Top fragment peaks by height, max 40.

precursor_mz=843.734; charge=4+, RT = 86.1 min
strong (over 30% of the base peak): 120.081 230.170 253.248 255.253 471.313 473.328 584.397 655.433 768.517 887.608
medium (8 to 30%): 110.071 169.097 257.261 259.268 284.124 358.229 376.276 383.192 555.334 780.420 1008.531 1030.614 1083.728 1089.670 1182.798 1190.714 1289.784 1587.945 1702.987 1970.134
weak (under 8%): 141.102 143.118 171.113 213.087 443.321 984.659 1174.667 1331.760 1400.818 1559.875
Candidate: (tmt)-GALIAIFDSGIDPAVDGLQVTSDGK(tmt)PK(tmt) (0.99)
PTMs: a TMT 6/10/11-plex tag on the N-terminus, a TMT 6/10/11-plex tag on K25 and a TMT 6/10/11-plex tag on K27
Formula: C143[13C]12H254N33[15N]3O46
Calculated mass: 3370.8957 Da
Share of listed intensity explained: 72%
Cleavages seen: 16 of 26
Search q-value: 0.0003
Protein: tripeptidyl-peptidase II (KIW84_012936, A0A9D5BIU3)
Protein positions: 85-111
Precursor neutral mass: 3370.907 Da
Order taken from the database: G1-A2, F7-D8, S9-G10, I11-D12, P13-V15, G17-Q19, S22-D23, G24-K25
Ions assigned:
y1	376.276
y2	473.328
y4	887.608
y6	1089.670
y7	1190.714
y8	1289.784
y11	1587.945
y12	1702.987
y15	1970.134
b2	358.229
b3	471.313
b4	584.397
b5	655.433
b6	768.517
b8	1030.614
b10	1174.667
y9-NH3	1400.818
a3	443.321
int PA-CO	141.102
int GI-CO	143.118
int PA	169.097
int GI	171.113
int DP	213.087
int DPA	284.124
int GIDP	383.192
imm. F	120.081
cleaved tag	230.170

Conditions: The sample was obtained from Lathyrus oleraceus subsp. oleraceus. Sample conditions: material: seed protein isolate. Protein digestion was performed with trypsin. Analysis was carried out on Q Exactive.